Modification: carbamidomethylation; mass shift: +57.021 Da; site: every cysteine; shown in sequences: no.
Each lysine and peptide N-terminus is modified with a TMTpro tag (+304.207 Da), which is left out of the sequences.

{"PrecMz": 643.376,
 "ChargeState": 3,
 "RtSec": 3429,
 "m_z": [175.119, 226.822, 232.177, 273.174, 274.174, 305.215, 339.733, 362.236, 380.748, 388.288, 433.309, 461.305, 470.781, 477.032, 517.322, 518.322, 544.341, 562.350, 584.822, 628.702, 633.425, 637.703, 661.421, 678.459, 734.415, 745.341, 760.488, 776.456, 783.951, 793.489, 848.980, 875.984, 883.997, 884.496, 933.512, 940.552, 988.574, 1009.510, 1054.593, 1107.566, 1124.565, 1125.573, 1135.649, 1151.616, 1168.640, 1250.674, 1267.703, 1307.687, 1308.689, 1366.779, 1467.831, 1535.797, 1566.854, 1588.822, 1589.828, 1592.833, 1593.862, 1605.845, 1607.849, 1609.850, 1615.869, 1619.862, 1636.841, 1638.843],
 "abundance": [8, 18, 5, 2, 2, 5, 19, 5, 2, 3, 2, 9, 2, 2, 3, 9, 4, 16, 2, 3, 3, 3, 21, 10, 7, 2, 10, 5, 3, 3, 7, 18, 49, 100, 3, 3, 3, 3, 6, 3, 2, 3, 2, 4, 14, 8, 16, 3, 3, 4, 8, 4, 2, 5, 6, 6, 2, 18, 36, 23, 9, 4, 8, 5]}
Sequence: GVTVVNNFDAKR
Probability: 99%
Mods: only the fixed ones; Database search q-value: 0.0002; Neutral mass: 1927.106 Da; Order not fixed by the main ion series: A10-K11
Explained peaks:
b4: 661.421
y3^2: 339.733
y8: 1267.703
b3: 562.350
y7: 1168.640
y3: 678.459
b5: 760.488
b2: 461.305
b9: 1250.674
y1: 175.119
y10: 1467.831
y10^2: 734.415
y6: 1054.593
y4-NH3: 776.456
b1: 362.236
tag ion: 305.215
y9: 1366.779
y7-NH3: 1151.616
b3-H2O: 544.341
y11^2: 783.951
y4: 793.489
prec-NH3^3: 637.703
a4: 633.425
b7: 988.574
y5: 940.552
a2: 433.309
y5^2: 470.781
y7^2: 584.822
b8: 1135.649

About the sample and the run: Digestion enzyme: trypsin. Acquisition was done on Orbitrap Fusion Lumos.